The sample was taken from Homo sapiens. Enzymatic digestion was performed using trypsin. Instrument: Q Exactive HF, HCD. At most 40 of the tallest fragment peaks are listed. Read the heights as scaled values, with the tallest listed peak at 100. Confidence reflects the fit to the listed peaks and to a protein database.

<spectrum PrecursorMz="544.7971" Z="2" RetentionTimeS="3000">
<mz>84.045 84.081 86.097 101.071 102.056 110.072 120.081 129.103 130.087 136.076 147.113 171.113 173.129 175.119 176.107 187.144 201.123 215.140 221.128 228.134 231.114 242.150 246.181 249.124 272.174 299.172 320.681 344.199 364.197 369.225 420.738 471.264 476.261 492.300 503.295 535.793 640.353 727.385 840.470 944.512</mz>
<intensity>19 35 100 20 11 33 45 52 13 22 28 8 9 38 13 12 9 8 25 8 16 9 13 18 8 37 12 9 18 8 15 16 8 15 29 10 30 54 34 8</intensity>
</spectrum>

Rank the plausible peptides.
FTLSHSQLR
Estimated confidence: firm, 99%

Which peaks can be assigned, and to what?
Q-NH3 immonium 84.045; L/I immonium 86.097; Q immonium 101.071; H immonium 110.072; F immonium 120.081; internal LS-CO 173.129; y1 175.119; internal TL-CO 187.144; internal LS 201.123; internal TL 215.140; a2 221.128; b2-H2O 231.114; internal QL 242.150; b2 249.124; y5(2+) 320.681; b3-H2O 344.199; y6(2+) 364.197; y7(2+) 420.738; y8(2+) 471.264; y4 503.295; precursor-H2O(2+) 535.793; y5 640.353; y6 727.385; y7 840.470

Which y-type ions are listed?
y1, y4, y5, y6, y7 and y8.

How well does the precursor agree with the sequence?
Taking 544.7960 as the calculated m/z, the error equals +2.0 ppm.